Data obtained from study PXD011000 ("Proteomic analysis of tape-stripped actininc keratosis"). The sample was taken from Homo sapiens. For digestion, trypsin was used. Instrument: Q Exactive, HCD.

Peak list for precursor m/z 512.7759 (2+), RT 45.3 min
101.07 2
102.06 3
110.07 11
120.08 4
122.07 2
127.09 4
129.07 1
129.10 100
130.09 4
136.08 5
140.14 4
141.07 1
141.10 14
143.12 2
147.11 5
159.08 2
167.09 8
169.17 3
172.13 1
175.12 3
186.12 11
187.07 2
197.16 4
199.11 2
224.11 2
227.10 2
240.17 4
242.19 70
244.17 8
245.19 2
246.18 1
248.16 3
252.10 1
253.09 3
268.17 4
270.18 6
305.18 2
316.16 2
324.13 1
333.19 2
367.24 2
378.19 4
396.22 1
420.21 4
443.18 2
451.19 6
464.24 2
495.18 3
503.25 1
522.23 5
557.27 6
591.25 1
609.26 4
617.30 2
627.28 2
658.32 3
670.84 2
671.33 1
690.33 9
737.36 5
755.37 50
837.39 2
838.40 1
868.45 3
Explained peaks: 147.11 y1 | 305.18 y3 | 420.21 y4 | 557.27 y5 | 658.32 y6 | 755.37 y7 | 378.19 y7^2+ | 868.45 y8 | 270.18 b2 | 367.24 b3 | 130.09 y1-NH3 | 737.36 y7-H2O | 129.10 a1 | 242.19 a2 | 141.07 int AS-H2O | 159.08 int AS | 187.07 int DA | 199.11 int PT | 253.09 int HD | 324.13 int HDA | 451.19 int PTHD | 522.23 int PTHDA | 609.26 int PTHDAS | 110.07 imm. H
First choice: (+57.02)-VLPTHDASK
Confidence in the match: highly likely, 85%
Modified residues: carbamidomethylation on the N-terminus; Calculated monoisotopic mass: 1023.5349 Da; Matched intensity: 69%; Cleavages seen: 7 of 8; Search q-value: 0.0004; From protein: Filamin-A (FLNA, P21333); Species: Homo sapiens; Order taken from the database: A7-S8